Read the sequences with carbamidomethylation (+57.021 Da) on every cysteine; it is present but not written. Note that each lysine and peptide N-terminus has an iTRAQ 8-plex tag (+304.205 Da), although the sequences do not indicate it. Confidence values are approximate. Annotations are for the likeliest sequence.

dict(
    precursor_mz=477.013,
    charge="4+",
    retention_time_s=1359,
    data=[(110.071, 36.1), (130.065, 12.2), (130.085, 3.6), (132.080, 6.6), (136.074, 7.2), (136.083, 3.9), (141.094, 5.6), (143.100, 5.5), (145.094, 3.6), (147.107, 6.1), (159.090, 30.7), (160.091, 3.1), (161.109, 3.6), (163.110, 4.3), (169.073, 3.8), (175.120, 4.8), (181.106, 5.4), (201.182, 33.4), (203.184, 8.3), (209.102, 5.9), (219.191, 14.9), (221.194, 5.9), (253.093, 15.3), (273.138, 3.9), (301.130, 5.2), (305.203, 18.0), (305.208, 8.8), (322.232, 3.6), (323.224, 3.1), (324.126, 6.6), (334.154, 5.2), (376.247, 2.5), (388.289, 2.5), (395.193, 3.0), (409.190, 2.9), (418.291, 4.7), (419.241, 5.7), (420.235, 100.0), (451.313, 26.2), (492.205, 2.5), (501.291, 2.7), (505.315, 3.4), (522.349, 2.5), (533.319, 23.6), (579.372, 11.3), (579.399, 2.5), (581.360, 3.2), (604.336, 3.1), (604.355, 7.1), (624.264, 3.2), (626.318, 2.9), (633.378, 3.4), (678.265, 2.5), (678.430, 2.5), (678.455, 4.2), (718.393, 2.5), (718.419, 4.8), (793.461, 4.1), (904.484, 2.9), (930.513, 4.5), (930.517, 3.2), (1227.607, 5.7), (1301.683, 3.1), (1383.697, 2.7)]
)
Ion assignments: 451.313 is y1+, 522.349 is y2+, 579.372 is y3+, 678.455 is y4+, 793.461 is y5+, 930.517 is y6+, 501.291 is y7++, 1301.683 is y9+, 420.235 is b1+, 533.319 is b2+, 604.355 is b3+, 718.393 is b4+, 904.484 is b5+, 1227.607 is b8+, 1383.697 is b10+, 505.315 is a2+, 181.106 is internal-AH-CO, 209.102 is internal-AH, 253.093 is internal-HD, 301.130 is internal-NW, 324.126 is internal-AHD, 110.071 is H immonium, 159.090 is W immonium, 305.208 is tag ion
Possible sequences:
1. DIANWAHDVGAK, secure
Mods: only the fixed ones
Chemical formula: C71[13C]14H133N23[15N]2O24
Matched intensity: 58%
Backbone bonds with an ion: 11 of 11
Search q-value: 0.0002
Observed mass: 1904.023 Da
Order not fixed by the main ion series: none

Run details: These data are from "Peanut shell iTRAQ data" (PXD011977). The biological source of the sample is Arachis hypogaea. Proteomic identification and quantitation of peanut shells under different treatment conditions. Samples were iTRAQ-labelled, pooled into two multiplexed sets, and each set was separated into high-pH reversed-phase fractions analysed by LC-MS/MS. Sample conditions: run type: fraction series; material: shell; extract: high-pH reversed-phase peptide fraction; itraq channels: mixed treatment conditions. Proteins were proteolysed with trypsin. Run on TripleTOF 5600.